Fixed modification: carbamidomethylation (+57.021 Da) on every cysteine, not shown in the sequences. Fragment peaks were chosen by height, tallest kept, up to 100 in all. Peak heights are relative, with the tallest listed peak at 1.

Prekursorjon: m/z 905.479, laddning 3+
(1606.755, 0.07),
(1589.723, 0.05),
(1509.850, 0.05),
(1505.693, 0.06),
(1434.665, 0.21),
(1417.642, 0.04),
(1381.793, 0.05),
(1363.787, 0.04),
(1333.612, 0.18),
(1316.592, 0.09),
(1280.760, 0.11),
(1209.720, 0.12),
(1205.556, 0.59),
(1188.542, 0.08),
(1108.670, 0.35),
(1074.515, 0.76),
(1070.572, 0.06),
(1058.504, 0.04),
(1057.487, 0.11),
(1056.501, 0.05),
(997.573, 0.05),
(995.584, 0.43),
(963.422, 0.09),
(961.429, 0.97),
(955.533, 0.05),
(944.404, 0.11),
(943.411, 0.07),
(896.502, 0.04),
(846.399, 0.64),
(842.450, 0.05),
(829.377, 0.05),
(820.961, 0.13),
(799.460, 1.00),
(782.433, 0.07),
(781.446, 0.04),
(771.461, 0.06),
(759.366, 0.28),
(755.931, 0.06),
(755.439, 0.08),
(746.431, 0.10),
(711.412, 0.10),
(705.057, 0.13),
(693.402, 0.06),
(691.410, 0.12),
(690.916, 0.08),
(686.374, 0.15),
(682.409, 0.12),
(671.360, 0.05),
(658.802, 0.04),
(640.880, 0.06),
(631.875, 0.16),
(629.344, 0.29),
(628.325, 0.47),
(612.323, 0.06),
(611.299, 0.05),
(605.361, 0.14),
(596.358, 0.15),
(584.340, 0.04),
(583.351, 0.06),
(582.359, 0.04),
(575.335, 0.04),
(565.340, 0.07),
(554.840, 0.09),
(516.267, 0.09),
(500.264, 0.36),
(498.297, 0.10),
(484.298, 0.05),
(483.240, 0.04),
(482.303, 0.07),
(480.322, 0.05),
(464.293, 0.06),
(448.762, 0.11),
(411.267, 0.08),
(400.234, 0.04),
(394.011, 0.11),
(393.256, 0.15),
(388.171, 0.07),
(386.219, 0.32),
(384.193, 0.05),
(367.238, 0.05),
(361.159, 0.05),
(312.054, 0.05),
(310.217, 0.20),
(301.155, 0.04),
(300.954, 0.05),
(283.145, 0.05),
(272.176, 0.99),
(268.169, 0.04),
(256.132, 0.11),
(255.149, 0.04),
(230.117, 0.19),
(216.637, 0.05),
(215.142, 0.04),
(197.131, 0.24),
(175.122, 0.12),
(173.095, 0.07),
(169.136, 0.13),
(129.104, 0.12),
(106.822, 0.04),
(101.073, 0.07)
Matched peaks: 175.122 [y1 +R], 272.176 [y2 +P], 386.219 [y3 +N], 500.264 [y4 +N], 628.325 [y5 +Q], 759.366 [y6 +M], 846.399 [y7 +S], 961.429 [y8 +D], 1074.515 [y9 +L], 1205.556 [y10 +M], 1333.612 [y11 +Q], 1434.665 [y12 +T], 1505.693 [y13 +A], 1606.755 [y14 +T], 516.267 [b4], 686.374 [b6 +LG], 799.460 [b7 +L], 400.234 [b7 2+], 448.762 [b8 2+ +P], 995.584 [b9 +V], 498.297 [b9 2+], 1108.670 [b10 +I], 554.840 [b10 2+], 1209.720 [b11 +T], 605.361 [b11 2+], 1280.760 [b12 +A], 640.880 [b12 2+], 1381.793 [b13 +T], 691.410 [b13 2+], 755.439 [b14 2+ +Q], 820.961 [b15 2+ +M], 255.149 [y2-NH3], 483.240 [y4-NH3], 611.299 [y5-NH3], 829.377 [y7-NH3], 943.411 [y8-H2O], 944.404 [y8-NH3], 1056.501 [y9-H2O], 1057.487 [y9-NH3], 1316.592 [y11-NH3], 658.802 [y11-NH3 2+], 1417.642 [y12-NH3], 1589.723 [y14-NH3], 612.323 [b5-NH3], 781.446 [b7-H2O], 782.433 [b7-NH3], 596.358 [b11-H2O 2+], 631.875 [b12-H2O 2+], 1363.787 [b13-H2O], 746.431 [b14-H2O 2+], 771.461 [a7], 169.136 [PV-CO internal], 173.095 [TA internal], 197.131 [PV internal], 215.142 [IT internal], 230.117 [TQ internal], 268.169 [GLP internal], 283.145 [ATQ-H2O internal], 301.155 [ATQ internal], 310.217 [LPV internal], 361.159 [TQM internal], 367.238 [GLPV internal], 388.171 [CNL internal], 411.267 [PVIT internal], 482.303 [PVITA internal], 583.351 [PVITAT internal], 101.073 [Imm-Q]
Leading candidate: KCNLLGLPVITATQMLDSMQNNPR (0.99)
Modifications: only the fixed ones
Molecular formula: C114H196N34O36S3
Calculated monoisotopic mass: 2713.3714 Da
Intensity explained: 83%
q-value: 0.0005
Protein: Pyruvate kinase (pyk, A0A1D2LXA8)
Position in protein: 267-290
Taxon: Brochothrix thermosphacta
Neutral mass: 2713.415 Da
Stretches of unproven order: K1-L4, L5-G6

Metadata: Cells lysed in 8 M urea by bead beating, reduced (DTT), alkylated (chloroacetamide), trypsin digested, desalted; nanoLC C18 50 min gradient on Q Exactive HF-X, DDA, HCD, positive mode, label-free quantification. The sample: material: bacterial cells; medium: meat simulation medium; time: exponential growth phase. The proteins were cleaved with trypsin. MS2 spectra: HCD, acquired on Q Exactive HF-X.